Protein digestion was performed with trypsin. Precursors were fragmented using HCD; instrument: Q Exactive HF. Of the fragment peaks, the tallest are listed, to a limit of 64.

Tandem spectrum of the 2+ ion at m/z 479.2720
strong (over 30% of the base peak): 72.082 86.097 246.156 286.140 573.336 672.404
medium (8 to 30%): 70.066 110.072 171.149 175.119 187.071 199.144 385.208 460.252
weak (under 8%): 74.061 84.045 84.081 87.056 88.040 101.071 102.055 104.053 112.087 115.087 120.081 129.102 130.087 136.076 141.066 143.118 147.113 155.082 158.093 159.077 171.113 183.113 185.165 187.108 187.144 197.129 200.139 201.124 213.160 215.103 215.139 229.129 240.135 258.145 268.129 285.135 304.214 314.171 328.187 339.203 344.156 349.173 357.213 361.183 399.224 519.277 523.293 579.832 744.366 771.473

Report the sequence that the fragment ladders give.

Precursor at m/z 479.2720 and 2+, hence neutral mass 956.529 Da.

y ions, from the C-terminus, starting at water plus a proton (19.018):
y1 175.119: +156.101 = R
y2 246.156: +71.037 = A
y3 361.183: +115.027 = D
y4 460.252: +99.069 = V
y5 573.336: +113.084 = L/I
y6 672.404: +99.068 = V
y7 771.473: +99.069 = V
From the last y ion up to MH+: 186.06 = possibly W, or A + D, or E + G

Reading the b ions from the N-terminus, with a proton (1.007) as the start:
b? 187.071: +186.064 = possibly W, or A + D, or E + G
b? 286.140: +99.069 = V
b? 385.208: +99.068 = V

Result: (186.064 Da)VVLVDAR, incomplete where a mass is shown. I and L are not distinguished.

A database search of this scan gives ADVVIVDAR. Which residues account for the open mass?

The gap of 186.064 is AD, calculated 186.064.
Peptide mass: 956.529 Da (calculated).

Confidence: 0.99
Interpreted peaks: immonium V at 72.082 | y5 at 573.336 | y2 at 246.156 | b3 at 286.140 | y6 at 672.404 | immonium L/I at 86.097 | y4 at 460.252 | b2 at 187.071 | int(VV-CO) at 171.149 | b4 at 385.208 | y1 at 175.119 | int(VV) at 199.144 | y3 at 361.183 | a3 at 258.145 | a2 at 159.077 | int(VI-CO) at 185.165 | a4 at 357.213 | y7 at 771.473 | int(VI) at 213.160 | int(DV-CO) at 187.108 | int(DV) at 215.103 | y3-NH3 at 344.156 | int(DVV) at 314.171 | y1-NH3 at 158.093 | int(IVDA) at 399.224 | immonium D at 88.040 | y2-NH3 at 229.129 | b3-H2O at 268.129 | immonium R-NH3 at 112.087 | int(IVD) at 328.187